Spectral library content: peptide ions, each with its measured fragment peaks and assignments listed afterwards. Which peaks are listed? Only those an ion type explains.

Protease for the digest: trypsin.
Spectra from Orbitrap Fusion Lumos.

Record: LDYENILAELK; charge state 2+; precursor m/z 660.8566
{129.10, 18} y1-H2O
{130.09, 11} y1-NH3
{136.08, 100} immonium Y
{147.11, 20} y1
{157.13, 6} int. LA-CO
{185.13, 7} int. LA
{199.18, 12} int. IL-CO
{200.14, 10} int. NI-CO
{201.09, 5} int. AE
{201.12, 39} a2
{227.18, 6} int. IL
{228.13, 12} int. NI
{229.12, 40} b2
{242.19, 5} y2-H2O
{244.09, 8} int. EN
{251.10, 17} int. DY-CO
{260.20, 33} y2
{265.12, 22} int. YE-CO
{279.10, 10} int. DY
{293.11, 16} int. YE
{314.17, 17} int. LAE
{339.17, 7} int. ENI-H2O
{341.22, 10} int. NIL
{357.18, 11} int. ENI
{371.23, 17} y3-H2O
{389.24, 16} y3
{392.18, 14} b3
{407.15, 18} int. YEN
{408.14, 9} int. DYE
{412.26, 8} int. NILA
{427.25, 9} int. ILAE
{460.28, 51} y4
{520.24, 8} int. YENI
{521.22, 6} b4
{522.18, 7} int. DYEN
{573.36, 62} y5
{618.24, 6} b5-NH3
{635.26, 13} b5
{686.44, 20} y6
{731.33, 7} b6-NH3
{748.35, 9} b6
{800.49, 71} y7
{844.41, 5} b7-NH3
{911.52, 9} y8-H2O
{912.51, 6} y8-NH3
{929.52, 36} y8
{1075.57, 7} y9-NH3
{1092.58, 45} y9
{1207.61, 48} y10
Confidence: near certain, 99%

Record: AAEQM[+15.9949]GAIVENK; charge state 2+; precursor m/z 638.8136
{129.10, 100} y1-H2O
{130.09, 17} y1-NH3
{143.08, 43} b2
{147.11, 49} y1
{244.13, 19} a3
{261.16, 56} y2
{272.12, 15} b3
{276.10, 13} int. M[+15.9949]GA
{372.19, 37} y3-H2O
{390.20, 32} y3
{489.27, 54} y4
{494.25, 16} y9-H2O++
{602.35, 26} y5
{730.41, 78} y7
{877.44, 59} y8
{988.47, 14} y9-NH3
{999.43, 13} b10-NH3
Confidence: near certain, 99%